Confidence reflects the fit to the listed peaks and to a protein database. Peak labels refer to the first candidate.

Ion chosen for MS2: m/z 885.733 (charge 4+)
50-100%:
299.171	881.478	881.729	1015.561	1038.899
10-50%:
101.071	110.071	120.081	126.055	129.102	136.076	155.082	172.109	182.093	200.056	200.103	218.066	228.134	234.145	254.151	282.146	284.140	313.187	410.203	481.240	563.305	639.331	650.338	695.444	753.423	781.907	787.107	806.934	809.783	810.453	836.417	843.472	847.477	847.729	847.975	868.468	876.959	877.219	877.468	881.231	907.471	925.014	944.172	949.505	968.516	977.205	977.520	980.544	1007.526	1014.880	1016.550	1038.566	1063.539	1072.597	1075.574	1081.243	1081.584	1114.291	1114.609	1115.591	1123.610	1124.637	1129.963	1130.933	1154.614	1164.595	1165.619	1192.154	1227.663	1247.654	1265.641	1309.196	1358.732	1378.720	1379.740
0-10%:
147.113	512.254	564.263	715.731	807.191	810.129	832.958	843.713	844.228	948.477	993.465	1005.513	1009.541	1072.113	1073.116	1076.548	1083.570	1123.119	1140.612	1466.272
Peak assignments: a1 = 101.071; imm H = 110.071; y1-H2O = 129.102; imm Y = 136.076; y1 = 147.113; a2 = 172.109; b2-H2O = 182.093; b2 = 200.103; int. VQ = 228.134; y2 = 234.145; b3-NH3 = 282.146; b3 = 299.171; int. QAL = 313.187; b4-NH3 = 410.203; b5-NH3 = 481.240; y5 = 563.305; b12-H2O(2+) = 639.331; y6 = 650.338; int. PKDKIL = 695.444; b14-H2O(2+) = 781.907; y14(2+) = 810.453; y7 = 836.417; precursor-H2O(4+) = 881.231; precursor-NH3(4+) = 881.478; precursor-NH3(4+) M+1 = 881.729; y24(3+) = 944.172; y8 = 949.505; y25(3+) = 977.205; y17(2+) = 980.544; y26(3+) = 1014.880; b18-NH3(2+) = 1016.550; y27(3+) = 1038.566; y27(3+) M+1 = 1038.899; y9 = 1063.539; b19-H2O(2+) = 1072.597; y28(3+) = 1081.243; b19(2+) = 1081.584; y29(3+) = 1114.291; y19-NH3(2+) = 1114.609; y19(2+) = 1123.119; b11-H2O = 1140.612; y10 = 1164.595; y11 = 1265.641; y12 = 1378.720
Sequences that fit: {"QAVQALVDVYAHWVPKDKILTTNLWSSELSK": "very high, 99%"}
PTMs: none
Formula: C163H255N41O47
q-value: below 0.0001
Source protein: UDP-glucose 6-dehydrogenase (Celly_1354, F0RHE0)
Species: Cellulophaga lytica
Stretches of unproven order: Q1-A2, D8-H12, W13-V14, P15-D17, K18-I19, S27-L29

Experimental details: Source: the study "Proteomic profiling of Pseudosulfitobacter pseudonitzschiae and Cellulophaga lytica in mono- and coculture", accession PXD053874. Species in the dataset: Cellulophaga lytica and Pseudosulfitobacter pseudonitzschiae. Sample details: material: cells from agar colonies; medium: RMAR agar (1.2% agar). Protein cleavage by trypsin. The fragmentation method was HCD, and the measurements were made on Orbitrap Exploris 480.